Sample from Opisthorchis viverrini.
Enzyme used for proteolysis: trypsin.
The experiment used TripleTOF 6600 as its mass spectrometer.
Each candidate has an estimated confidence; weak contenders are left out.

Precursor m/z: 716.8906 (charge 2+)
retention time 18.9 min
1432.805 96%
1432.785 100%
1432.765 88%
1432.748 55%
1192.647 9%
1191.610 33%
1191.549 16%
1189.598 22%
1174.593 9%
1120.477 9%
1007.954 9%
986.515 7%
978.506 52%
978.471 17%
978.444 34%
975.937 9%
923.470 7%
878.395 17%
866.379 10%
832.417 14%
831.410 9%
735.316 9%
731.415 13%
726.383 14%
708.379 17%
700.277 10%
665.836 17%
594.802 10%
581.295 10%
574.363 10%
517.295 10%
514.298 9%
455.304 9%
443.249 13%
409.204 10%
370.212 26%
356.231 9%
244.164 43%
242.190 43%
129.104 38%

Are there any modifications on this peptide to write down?
No modifications to list.

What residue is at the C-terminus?
Lysine, i.e. K.

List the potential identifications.
LKNVFETSAAQPK
How sure: 99%

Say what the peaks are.
244.164 y2 +PK, 443.249 y4 +AQ, 514.298 y5 +A, 831.410 y8 +ETS, 978.506 y9 +F, 1191.610 y11 +NV, 242.190 b2 +LK, 356.231 b3 +N, 455.304 b4 +V, 731.415 b6 +FE, 1189.598 b11, 129.104 y1-H2O, 1174.593 y11-NH3, 708.379 precursor-NH3++, 1432.785 precursor

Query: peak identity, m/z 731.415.
At m/z 731.415: b6, corresponding to the first 6 residues (LKNVFE), charge 1+.

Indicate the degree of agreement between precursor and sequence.
The m/z should be 716.8934 in theory, so the error is -3.9 ppm.

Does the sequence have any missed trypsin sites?
1; cleavage was missed after K2.

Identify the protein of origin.
Calpain family cysteine protease (T265_14214, A0A074ZHY8), residues 724 to 736; it is shared, with other genes numbering 1.